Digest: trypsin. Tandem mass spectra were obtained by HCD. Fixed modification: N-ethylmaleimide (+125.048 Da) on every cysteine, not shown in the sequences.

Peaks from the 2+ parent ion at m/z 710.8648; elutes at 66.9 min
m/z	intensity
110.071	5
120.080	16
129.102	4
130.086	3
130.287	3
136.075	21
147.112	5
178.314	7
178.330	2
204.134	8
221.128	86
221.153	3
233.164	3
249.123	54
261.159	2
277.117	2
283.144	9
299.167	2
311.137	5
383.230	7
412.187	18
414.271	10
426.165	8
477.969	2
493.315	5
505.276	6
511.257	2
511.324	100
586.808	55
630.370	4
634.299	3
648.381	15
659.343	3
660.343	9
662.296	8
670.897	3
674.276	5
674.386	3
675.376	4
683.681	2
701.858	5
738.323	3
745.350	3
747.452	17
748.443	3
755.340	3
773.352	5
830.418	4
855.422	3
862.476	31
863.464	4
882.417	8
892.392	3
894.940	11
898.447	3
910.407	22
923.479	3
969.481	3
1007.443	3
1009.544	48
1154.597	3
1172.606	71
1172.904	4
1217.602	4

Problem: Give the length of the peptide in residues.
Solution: It has 12 residues.

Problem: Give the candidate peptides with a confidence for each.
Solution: TFYFDVHPPLGK [0.99]

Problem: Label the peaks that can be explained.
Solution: 110.071 -> imm(H), 120.080 -> imm(F), 129.102 -> y1-H2O, 130.086 -> y1-NH3, 136.075 -> imm(Y), 147.112 -> y1, 204.134 -> y2, 221.128 -> a2, 249.123 -> b2, 283.144 -> internal FY-CO, 311.137 -> internal FY, 412.187 -> b3, 414.271 -> y4, 426.165 -> internal YFD, 505.276 -> y9++, 511.324 -> y5, 586.808 -> y10++, 648.381 -> y6, 660.343 -> y11++, 674.276 -> b5, 701.858 -> p-H2O++, 745.350 -> a6, 747.452 -> y7, 755.340 -> b6-H2O, 773.352 -> b6, 862.476 -> y8, 882.417 -> a7, 892.392 -> b7-H2O, 910.407 -> b7, 1009.544 -> y9, 1154.597 -> y10-H2O, 1172.606 -> y10, 1217.602 -> b10

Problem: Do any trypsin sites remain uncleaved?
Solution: Zero missed sites.

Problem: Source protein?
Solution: Dolichyl-phosphate-mannose--protein mannosyltransferase (RHTO0S_02e14356g, A0A061AIL4, Rhodotorula toruloides), residues 213 to 224 (shared; other genes: 3).

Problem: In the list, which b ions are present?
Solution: b2, b3, b5, b6, b7 and b10.

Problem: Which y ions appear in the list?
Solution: y1, y2, y4, y5, y6, y7, y8, y9, y10 and y11.